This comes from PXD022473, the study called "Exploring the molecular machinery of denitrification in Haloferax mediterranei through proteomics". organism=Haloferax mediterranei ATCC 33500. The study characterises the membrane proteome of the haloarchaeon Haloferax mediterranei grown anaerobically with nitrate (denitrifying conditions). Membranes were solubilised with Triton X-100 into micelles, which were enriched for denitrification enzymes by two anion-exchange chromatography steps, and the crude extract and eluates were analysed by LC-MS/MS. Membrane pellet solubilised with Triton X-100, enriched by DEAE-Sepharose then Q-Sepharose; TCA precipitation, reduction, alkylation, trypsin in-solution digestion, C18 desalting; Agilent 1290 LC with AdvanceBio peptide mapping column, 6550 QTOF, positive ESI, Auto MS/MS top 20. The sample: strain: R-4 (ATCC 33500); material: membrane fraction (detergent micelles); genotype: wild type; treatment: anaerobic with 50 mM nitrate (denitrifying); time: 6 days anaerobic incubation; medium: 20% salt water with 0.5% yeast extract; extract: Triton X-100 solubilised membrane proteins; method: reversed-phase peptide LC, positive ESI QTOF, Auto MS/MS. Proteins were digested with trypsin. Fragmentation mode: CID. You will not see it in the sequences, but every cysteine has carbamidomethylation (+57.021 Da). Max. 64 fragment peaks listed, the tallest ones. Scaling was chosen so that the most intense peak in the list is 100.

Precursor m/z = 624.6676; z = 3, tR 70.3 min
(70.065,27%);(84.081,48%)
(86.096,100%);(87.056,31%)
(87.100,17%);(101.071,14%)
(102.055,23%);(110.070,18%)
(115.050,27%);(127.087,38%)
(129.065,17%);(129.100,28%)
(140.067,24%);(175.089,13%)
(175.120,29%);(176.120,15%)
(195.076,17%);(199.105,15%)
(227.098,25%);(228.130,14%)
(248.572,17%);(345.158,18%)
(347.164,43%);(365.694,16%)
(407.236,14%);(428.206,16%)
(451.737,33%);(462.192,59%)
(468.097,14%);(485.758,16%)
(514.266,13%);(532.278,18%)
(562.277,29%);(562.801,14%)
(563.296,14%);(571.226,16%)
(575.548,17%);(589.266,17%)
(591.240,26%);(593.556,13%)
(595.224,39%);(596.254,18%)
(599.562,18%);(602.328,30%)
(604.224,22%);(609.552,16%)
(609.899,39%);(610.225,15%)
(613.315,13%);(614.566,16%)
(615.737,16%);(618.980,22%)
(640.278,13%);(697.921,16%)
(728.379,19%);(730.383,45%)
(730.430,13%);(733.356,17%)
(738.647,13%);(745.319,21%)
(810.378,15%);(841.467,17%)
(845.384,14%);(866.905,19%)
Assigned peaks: imm. K-17 (84.081), imm. L/I (86.096), imm. N (87.056), imm. L/I iso1 (87.100), imm. Q (101.071), imm. E (102.055), y1 (175.120), y6^2 (365.694), y8^2 (451.737), b8^2 (485.758), y4-17 (514.266), b10-18^2 (562.801), b10-17^2 (563.296), y5 (602.328), precursor-17^3 (618.980), b6 (728.379), y6 (730.383), b7 (841.467)
Peptide: IKLEDEIETAQANLER
Assignment confidence: 90%
Calculated mass: 1870.9636 Da
Backbone bonds with an ion: 6 of 15
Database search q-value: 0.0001
Taxon: Haloferax mediterranei
Measured neutral mass: 1870.981 Da